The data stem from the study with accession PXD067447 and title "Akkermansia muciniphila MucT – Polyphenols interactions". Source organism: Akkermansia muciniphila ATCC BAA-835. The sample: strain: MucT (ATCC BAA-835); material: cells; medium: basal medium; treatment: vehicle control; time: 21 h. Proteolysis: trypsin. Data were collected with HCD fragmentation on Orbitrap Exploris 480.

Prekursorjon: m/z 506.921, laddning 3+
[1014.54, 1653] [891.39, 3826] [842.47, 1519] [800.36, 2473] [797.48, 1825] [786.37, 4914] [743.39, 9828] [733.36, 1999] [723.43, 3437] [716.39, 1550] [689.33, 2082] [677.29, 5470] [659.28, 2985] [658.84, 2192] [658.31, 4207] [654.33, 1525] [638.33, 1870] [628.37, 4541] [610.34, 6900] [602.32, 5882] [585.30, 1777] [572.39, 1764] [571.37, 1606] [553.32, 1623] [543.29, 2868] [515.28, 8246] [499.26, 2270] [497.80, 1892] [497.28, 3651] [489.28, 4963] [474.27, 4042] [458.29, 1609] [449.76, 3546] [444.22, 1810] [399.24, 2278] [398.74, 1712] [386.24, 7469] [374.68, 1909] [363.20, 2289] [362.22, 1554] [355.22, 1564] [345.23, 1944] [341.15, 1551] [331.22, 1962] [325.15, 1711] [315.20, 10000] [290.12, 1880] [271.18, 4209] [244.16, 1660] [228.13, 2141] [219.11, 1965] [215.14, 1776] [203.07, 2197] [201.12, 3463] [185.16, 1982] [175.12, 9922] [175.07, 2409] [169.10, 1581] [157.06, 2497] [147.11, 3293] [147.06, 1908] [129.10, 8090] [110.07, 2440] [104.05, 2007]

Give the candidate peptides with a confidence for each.
SREAVDQMQEAVR [90%]

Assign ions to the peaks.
[(104.05, "imm(M)"), (175.12, "y1"), (345.23, "y3"), (444.22, "b4"), (474.27, "y4"), (543.29, "b5"), (585.30, "y5-NH3"), (602.32, "y5"), (658.31, "b6"), (733.36, "y6"), (786.37, "b7")]

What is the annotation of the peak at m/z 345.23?
The ion at m/z 345.23 is y3, corresponding to the last 3 residues (AVR), charge 1+.

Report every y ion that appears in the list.
y1, y3, y4, y5 and y6.

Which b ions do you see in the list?
b4, b5, b6 and b7.